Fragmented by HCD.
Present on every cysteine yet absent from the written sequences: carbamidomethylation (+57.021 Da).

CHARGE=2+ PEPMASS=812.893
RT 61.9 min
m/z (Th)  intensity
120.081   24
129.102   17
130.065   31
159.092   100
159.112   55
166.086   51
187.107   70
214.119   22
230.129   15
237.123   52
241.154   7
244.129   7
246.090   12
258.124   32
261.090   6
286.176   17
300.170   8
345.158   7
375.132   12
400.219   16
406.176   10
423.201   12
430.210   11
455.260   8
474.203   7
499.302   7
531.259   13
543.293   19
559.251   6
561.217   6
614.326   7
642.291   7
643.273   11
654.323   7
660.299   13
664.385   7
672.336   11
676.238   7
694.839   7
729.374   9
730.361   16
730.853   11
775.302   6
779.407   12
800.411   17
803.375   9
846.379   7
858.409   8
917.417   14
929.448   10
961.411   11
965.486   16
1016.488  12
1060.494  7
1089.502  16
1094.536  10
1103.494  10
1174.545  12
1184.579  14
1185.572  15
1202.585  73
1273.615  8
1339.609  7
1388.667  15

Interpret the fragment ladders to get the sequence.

From precursor m/z 812.893 and charge 2+, the neutral mass comes to 1623.771 Da.

y series read C-terminus first; origin at water plus a proton (19.018):
y1 166.086: +147.068 = F
y2 237.123: +71.037 = A
y3 423.201: +186.078 = W
y5 664.385: +241.184 = a gap (could be K + L/I, in either order)
y6 779.407: +115.022 = D
y7 965.486: +186.079 = W
y8 1094.536: +129.050 = E
y10 1339.609: +245.073 = a gap (could be M + N, in either order)
Interval from the last y ion to the full peptide (MH+): 285.17 = an unread stretch

b-ion series, N-terminus onward, starting at 1.007 (a proton):
b2 187.107: +186.100 = a gap (could be S + V, in either order)
b3 286.176: +99.069 = V
b4 400.219: +114.043 = N
b5 531.259: +131.040 = M
b6 660.299: +129.040 = E
b7 846.379: +186.080 = W
b8 961.411: +115.032 = D
b9 1089.502: +128.091 = K
b10 1202.585: +113.083 = L/I
b11 1388.667: +186.082 = W
Going from the last b ion to the whole peptide (MH+ minus water): 218.10 = a gap (could be A + F, in either order)

So far the sequence reads [186.100 Da]VNMEWDKLWAF, with masses in place of the unread parts. Leu and Ile weigh the same, so both are written L.

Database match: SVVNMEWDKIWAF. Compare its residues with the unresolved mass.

- SV: calculated 186.100, observed 186.100
The whole peptide comes to 1623.776 Da, against 1623.771 measured.

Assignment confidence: 99%
Annotation: 159.092: immonium W, 1202.585: b10, 187.107: b2, 159.112: a2, 237.123: y2, 166.086: y1, 258.124: internal-WA, 120.081: immonium F, 214.119: internal-VN, 543.293: internal-WDKI, 286.176: b3, 965.486: y7, 730.361: b12^2+, 400.219: b4, 1089.502: b9, 230.129: internal-WA-CO, 1388.667: b11, 1184.579: b10-H2O, 660.299: b6, 531.259: b5, 246.090: internal-NM, 375.132: internal-NME, 779.407: y6, 423.201: y3, 643.273: b6-NH3, 430.210: internal-WDK, 961.411: b8, 1094.536: y8, 300.170: internal-IW, 244.129: internal-DK, 846.379: b7, 345.158: internal-VNM, 664.385: y5, 474.203: internal-VNME, 1339.609: y10, 694.839: b11^2+, 642.291: b6-H2O, 499.302: internal-KIWA, 559.251: internal-EWDK, 261.090: internal-ME